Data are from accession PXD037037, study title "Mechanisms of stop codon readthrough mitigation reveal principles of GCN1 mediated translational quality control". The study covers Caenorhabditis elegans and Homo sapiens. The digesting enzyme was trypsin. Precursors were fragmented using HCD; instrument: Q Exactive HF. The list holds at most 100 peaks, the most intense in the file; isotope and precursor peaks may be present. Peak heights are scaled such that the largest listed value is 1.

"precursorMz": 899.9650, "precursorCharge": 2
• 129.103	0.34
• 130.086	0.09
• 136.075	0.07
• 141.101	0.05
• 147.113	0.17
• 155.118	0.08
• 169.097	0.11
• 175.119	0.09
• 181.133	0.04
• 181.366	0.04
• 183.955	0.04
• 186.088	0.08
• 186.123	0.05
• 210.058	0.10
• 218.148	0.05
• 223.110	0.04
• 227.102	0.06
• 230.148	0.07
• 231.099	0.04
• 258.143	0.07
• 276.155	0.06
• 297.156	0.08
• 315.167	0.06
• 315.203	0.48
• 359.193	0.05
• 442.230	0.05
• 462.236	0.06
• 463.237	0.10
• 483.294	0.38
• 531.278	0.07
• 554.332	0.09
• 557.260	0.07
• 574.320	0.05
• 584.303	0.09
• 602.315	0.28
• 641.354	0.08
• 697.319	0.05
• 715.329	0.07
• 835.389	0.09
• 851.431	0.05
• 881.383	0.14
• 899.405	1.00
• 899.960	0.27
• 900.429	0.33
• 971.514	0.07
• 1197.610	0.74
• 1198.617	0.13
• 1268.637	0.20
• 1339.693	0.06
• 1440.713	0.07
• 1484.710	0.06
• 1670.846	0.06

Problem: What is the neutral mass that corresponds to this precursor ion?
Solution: 1797.915 Da, i.e. (m/z − 1.00728) × 2.

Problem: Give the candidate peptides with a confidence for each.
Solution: KTETAAPETTQSAPAPAK
Chance of being right: 0.99

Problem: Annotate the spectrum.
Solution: y1-H2O at 129.10 | y1-NH3 at 130.09 | int(AP-CO) at 141.10 | y1 at 147.11 | int(AP) at 169.10 | y2 at 218.15 | int(PE) at 227.10 | b2 at 230.15 | int(TE) at 231.10 | y3 at 315.20 | b3 at 359.19 | b4-H2O at 442.23 | y5 at 483.29 | b5 at 531.28 | y6 at 554.33 | int(PETTQ) at 557.26 | a6 at 574.32 | b6-H2O at 584.30 | b6 at 602.32 | y7 at 641.35 | precursor++ at 899.96 | y10 at 971.51 | y12 at 1197.61 | y12 isotope at 1198.62 | y13 at 1268.64 | y14 at 1339.69 | y15 at 1440.71 | b15 at 1484.71 | y17 at 1670.85

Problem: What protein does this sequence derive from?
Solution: CUE domain-containing protein (CELE_Y71F9AL.9, Q9N4I3, Caenorhabditis elegans), residues 80 to 97.

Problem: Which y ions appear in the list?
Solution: y1, y2, y3, y5, y6, y7, y10, y12, y13, y14, y15 and y17.

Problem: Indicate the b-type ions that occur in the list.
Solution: b2, b3, b5, b6 and b15.

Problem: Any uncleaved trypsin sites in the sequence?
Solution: Missed after K1; count 1.